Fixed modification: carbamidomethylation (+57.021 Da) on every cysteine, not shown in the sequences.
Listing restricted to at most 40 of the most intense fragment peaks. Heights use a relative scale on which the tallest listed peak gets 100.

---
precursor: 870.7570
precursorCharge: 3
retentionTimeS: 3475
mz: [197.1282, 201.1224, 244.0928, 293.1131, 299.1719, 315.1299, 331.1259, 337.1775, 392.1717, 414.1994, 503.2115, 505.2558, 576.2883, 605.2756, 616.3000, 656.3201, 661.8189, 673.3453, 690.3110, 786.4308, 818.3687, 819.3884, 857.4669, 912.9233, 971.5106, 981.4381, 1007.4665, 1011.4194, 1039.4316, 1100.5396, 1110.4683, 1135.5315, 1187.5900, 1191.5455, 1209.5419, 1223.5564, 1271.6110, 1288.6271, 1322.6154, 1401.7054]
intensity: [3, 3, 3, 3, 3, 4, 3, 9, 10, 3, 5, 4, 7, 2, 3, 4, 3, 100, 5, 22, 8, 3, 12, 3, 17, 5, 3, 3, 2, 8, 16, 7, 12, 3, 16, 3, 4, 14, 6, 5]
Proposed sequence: VAAGDFEGAYEVITSENALPAICGR (secure)
Monoisotopic mass: 2609.2432 Da
From protein: Glutamate synthase (NADPH), homotetrameric (gltA, B0MGB5)
Location: 67-91
Taxon: Anaerostipes caccae
Measured neutral mass: 2609.249 Da
Peak annotations: y3 at 392.17, y4 at 505.26, y5 at 576.29, y6 at 673.35, y6^2 at 337.18, y7 at 786.43, y8 at 857.47, y9 at 971.51, y11 at 1187.59, y12 at 1288.63, y13 at 1401.71, b4 at 299.17, b5 at 414.20, b7 at 690.31, b9 at 818.37, b10 at 981.44, b11 at 1110.47, b12 at 1209.54, b13 at 1322.62, y6-NH3 at 656.32, y12-NH3 at 1271.61, internal-EN at 244.09, internal-YE at 293.11, internal-ENA at 315.13, internal-SEN at 331.13

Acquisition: The study covers Anaerostipes caccae and Pseudoramibacter alactolyticus. Sample details: material: cells; time: mid-exponential phase. Digestion was done with trypsin. The measurements used Q Exactive as the mass spectrometer and HCD for fragmentation.